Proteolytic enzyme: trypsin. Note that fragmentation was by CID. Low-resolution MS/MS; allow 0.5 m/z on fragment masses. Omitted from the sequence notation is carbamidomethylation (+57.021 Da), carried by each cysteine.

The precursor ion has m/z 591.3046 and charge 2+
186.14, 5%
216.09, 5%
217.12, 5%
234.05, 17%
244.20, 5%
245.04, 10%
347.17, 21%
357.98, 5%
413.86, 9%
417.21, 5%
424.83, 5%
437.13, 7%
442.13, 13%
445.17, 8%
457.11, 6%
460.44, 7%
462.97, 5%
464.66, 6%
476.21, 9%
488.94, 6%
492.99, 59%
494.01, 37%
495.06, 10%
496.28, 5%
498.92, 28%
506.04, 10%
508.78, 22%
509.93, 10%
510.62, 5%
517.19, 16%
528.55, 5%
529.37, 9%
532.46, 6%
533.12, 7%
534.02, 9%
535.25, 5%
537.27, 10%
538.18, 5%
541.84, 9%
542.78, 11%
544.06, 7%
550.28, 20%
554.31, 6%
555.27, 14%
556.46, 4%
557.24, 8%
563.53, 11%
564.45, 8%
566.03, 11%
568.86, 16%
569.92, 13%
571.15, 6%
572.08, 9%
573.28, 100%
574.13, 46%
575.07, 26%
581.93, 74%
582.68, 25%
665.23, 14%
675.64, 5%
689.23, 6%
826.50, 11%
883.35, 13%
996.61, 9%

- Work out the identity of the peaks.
  186.14 b2, 413.86 y7^2, 442.13 y8^2, 476.21 b5-NH3, 492.99 b5, 498.92 y9^2, 517.19 y4, 533.12 b6-NH3, 550.28 b6, 581.93 parent-H2O^2, 665.23 b7, 689.23 y6, 826.50 y7, 883.35 y8, 996.61 y9

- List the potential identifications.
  {"GQLGHGDTLQR": "99%"}

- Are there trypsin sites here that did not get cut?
  No missed cleavages.